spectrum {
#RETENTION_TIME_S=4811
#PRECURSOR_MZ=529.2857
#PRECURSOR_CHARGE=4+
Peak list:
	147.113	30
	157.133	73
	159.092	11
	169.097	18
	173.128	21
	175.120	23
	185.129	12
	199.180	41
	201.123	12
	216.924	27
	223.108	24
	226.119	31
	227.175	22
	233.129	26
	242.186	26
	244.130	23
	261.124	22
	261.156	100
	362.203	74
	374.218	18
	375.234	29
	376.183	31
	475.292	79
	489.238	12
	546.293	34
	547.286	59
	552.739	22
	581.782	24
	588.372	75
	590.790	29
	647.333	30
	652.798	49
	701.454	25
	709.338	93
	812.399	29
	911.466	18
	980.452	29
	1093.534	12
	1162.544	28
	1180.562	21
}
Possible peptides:
- KYTHYNTALSYALLLTNK - 90%
PTMs: none
Precursor error: -3.4 ppm
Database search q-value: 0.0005
Ion assignments: [(147.113, "y1+"), (157.133, "int. AL-CO"), (173.128, "int. LS-CO"), (185.129, "int. AL"), (199.180, "int. LL-CO"), (201.123, "int. LS"), (227.175, "int. LL"), (244.130, "y2-NH3+"), (261.156, "y2+"), (362.203, "y3+"), (376.183, "b3-NH3+"), (475.292, "y4+"), (547.286, "b14+++"), (581.782, "b10-NH3++"), (588.372, "y5+"), (701.454, "y6+"), (1162.544, "b10-NH3+")]

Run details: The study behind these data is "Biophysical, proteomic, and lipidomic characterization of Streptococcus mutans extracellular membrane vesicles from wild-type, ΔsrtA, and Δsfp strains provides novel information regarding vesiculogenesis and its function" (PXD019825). This one is from Streptococcus mutans serotype C. Proteins were proteolysed with trypsin. Spectrometer: Q Exactive HF.